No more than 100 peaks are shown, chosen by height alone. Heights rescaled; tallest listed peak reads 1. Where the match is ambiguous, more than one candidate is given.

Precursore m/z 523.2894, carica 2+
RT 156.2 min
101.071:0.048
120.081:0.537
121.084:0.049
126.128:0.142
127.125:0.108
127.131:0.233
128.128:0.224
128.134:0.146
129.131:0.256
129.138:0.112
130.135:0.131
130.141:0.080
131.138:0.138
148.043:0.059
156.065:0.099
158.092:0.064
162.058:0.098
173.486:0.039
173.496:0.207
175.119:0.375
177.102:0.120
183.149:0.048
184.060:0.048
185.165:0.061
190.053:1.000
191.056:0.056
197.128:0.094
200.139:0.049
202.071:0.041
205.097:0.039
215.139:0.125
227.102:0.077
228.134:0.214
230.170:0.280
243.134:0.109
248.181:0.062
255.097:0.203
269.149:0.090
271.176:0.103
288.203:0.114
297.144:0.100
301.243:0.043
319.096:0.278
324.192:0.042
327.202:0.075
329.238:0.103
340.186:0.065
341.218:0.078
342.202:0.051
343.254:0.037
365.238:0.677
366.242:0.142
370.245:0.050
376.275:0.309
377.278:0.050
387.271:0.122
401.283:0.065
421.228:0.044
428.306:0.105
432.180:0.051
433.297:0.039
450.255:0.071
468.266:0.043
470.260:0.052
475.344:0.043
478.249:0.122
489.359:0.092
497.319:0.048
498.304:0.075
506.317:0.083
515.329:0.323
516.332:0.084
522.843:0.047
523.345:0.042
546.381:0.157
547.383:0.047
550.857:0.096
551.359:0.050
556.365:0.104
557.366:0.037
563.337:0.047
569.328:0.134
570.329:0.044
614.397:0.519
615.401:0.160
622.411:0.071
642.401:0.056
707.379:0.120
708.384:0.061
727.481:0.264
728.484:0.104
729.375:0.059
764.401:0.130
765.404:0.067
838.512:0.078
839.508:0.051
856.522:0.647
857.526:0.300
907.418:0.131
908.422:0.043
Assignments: 175.119 y1, 288.203 y2, 387.271 y3, 515.329 y4, 614.397 y5, 727.481 y6, 856.522 y7, 190.053 b1, 319.096 b2, 432.180 b3, 158.092 y1-NH3, 271.176 y2-NH3, 370.245 y3-NH3, 497.319 y4-H2O, 498.304 y4-NH3, 838.512 y7-H2O, 255.097 b2-CH4SO, 162.058 a1, 324.192 internal ELV-H2O, 327.202 internal VQV, 341.218 internal LVQ, 342.202 internal ELV, 470.260 internal ELVQ, 101.071 immonium Q, 126.128 reporter, 127.125 reporter, 127.131 reporter, 128.128 reporter, 128.134 reporter, 129.131 reporter, 129.138 reporter, 130.135 reporter, 130.141 reporter, 131.138 reporter, 191.056 b1 13C, 516.332 y4 13C, 615.401 y5 13C, 728.484 y6 13C, 839.508 y7-H2O 13C, 857.526 y7 13C
Leading candidate: (ac)-M(ox)ELVQVLR
How sure: near certain
Modified residues: acetylation on the N-terminus and oxidation on M1
Precursor mass error: +0.5 ppm
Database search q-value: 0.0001
Neutral mass: 1044.564 Da

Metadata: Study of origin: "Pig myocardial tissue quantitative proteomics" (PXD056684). Origin (species): Sus scrofa domesticus. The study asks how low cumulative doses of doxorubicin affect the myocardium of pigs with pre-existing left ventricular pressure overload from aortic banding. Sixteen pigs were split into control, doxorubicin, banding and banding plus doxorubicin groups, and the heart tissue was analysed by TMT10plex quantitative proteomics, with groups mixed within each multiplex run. Experimental condition: strain: Large White; material: myocardial tissue. Digestion: trypsin. Acquisition details: instrument Orbitrap Fusion, fragmentation HCD.